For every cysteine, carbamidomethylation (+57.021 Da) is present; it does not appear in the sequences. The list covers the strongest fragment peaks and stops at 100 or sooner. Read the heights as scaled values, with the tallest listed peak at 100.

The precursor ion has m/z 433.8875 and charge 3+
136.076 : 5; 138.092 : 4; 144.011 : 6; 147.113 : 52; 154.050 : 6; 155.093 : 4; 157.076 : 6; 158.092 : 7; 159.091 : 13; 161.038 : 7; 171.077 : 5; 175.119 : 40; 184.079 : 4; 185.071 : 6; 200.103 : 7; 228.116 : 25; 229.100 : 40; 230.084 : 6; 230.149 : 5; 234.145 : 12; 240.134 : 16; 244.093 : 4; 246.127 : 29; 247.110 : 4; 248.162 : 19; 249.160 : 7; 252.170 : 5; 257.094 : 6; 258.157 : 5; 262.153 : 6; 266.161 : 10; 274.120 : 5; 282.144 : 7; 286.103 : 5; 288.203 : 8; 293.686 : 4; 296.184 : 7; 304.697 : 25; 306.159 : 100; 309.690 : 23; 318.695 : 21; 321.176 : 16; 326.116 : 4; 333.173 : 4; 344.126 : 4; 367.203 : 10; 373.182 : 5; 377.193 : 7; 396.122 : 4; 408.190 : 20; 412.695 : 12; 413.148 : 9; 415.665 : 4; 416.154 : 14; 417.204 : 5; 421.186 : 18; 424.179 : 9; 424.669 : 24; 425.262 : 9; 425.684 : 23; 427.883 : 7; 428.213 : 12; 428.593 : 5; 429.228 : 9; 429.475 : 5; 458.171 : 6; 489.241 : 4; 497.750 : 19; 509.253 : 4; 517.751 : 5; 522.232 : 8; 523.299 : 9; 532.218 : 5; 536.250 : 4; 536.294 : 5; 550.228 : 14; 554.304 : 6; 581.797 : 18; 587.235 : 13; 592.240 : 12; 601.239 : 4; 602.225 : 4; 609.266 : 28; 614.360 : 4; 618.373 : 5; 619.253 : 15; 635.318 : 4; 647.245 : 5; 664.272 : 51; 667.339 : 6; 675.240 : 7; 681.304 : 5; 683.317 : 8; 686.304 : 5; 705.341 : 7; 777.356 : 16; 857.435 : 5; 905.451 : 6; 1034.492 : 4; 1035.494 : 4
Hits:
  HKEKINEDMR (confidence 99%)
Modified residues: none
Calculated monoisotopic mass: 1298.6401 Da
Bond coverage: 9 of 9
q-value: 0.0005
Protein's organism: Homo sapiens
Fragment assignments: y(1) 175.119 | y(2) 306.159 | y(3) 421.186 | y(4) 550.228 | y(5) 664.272 | y(6) 777.356 | y(7) 905.451 | y(8) 1034.492 | y(8)²⁺ 517.751 | y(9)²⁺ 581.797 | b(2) 266.161 | b(4) 523.299 | b(4)²⁺ 262.153 | b(5)²⁺ 318.695 | b(8)²⁺ 497.750 | y(1)-NH3 158.092 | y(4)-H2O 532.218 | y(5)-NH3 647.245 | b(3)-H2O 377.193 | b(5)-H2O 618.373 | b(5)-H2O²⁺ 309.690 | b(8)-NH3²⁺ 489.241 | precursor-H2O³⁺ 427.883 | precursor-NH3³⁺ 428.213 | y(8) iso1 1035.494

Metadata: The sample is from Homo sapiens. The peptides come from proteins digested with trypsin. Instrument = Orbitrap Exploris 480. The peak lists were processed by MaxQuant, which moves fragments of known charge to their 1+ m/z.